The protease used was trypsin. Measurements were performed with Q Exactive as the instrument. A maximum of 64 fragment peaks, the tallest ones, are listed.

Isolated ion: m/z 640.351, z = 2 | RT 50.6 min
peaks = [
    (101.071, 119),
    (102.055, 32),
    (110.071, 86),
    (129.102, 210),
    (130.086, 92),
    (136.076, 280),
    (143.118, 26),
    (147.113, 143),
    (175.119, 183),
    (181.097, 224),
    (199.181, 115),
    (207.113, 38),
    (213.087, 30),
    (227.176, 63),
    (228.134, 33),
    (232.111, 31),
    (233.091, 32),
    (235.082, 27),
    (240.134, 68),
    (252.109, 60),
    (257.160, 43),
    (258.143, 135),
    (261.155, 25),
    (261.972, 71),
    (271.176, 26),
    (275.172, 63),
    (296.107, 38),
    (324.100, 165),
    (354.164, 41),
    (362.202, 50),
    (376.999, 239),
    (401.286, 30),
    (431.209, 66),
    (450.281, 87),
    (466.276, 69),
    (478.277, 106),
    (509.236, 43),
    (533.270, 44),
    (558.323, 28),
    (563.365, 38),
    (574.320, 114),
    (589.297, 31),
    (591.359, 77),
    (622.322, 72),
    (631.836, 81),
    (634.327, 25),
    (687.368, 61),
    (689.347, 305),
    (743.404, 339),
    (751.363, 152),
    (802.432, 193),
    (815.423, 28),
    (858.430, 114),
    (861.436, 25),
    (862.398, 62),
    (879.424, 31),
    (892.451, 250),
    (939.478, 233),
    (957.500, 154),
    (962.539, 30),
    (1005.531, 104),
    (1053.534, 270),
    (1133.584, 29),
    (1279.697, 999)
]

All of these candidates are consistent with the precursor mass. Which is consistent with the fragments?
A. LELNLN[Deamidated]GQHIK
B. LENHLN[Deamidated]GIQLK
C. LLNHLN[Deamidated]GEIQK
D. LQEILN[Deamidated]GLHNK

Best fit: C

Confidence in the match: almost certain, 99%
Peak assignments:
| m/z | ion |
|---|---|
| 101.071 | imm(Q) |
| 102.055 | imm(E) |
| 110.071 | imm(H) |
| 129.102 | y1-18 |
| 130.086 | y1-17 |
| 147.113 | y1 |
| 199.181 | a2 |
| 227.176 | b2 |
| 257.160 | y2-18 |
| 258.143 | y2-17 |
| 275.172 | y2 |
| 450.281 | a4 |
| 478.277 | b4 |
| 563.365 | a5 |
| 574.320 | y5 |
| 591.359 | b5 |
| 631.836 | precursor-17^2 |
| 689.347 | y6 |
| 802.432 | y7 |
| 892.451 | b8 |
| 939.478 | y8 |
| 1005.531 | b9 |
| 1053.534 | y9 |
| 1133.584 | b10 |
| 1279.697 | precursor |